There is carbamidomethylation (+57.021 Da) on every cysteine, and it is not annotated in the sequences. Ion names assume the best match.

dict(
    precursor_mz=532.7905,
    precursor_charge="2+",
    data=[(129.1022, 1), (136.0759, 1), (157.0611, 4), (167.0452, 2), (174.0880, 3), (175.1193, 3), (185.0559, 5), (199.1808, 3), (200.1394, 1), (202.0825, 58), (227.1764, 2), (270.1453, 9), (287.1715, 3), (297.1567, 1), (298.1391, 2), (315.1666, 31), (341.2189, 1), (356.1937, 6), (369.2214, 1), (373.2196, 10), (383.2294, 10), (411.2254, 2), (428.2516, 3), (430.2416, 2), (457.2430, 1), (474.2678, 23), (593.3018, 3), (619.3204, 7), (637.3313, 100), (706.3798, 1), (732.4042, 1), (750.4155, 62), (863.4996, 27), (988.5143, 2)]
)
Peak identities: 175.12: y1 +R, 373.22: y3 +PT, 474.27: y4 +T, 637.33: y5 +Y, 750.42: y6 +L, 863.50: y7 +L, 202.08: b2 +SN, 315.17: b3 +L, 428.25: b4 +L, 356.19: y3-17, 457.24: y4-17, 619.32: y5-18, 732.40: y6-18, 185.06: b2-17, 297.16: b3-18, 298.14: b3-17, 411.23: b4-17, 174.09: a2, 287.17: a3, 199.18: LL-28 internal, 227.18: LL internal, 341.22: NLL internal, 136.08: imm Y
Assignment: SNLLYTPTR
ID confidence: confident, 99%
Monoisotopic mass: 1063.5662 Da
Intensity explained: 91%
Bonds covered: 6 of 8
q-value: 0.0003

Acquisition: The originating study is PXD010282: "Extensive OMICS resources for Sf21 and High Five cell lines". Species listed for the study: Spodoptera frugiperda and Trichoplusia ni. The protease here was trypsin. The peak lists were processed by MaxQuant, which moves fragments of known charge to their 1+ m/z.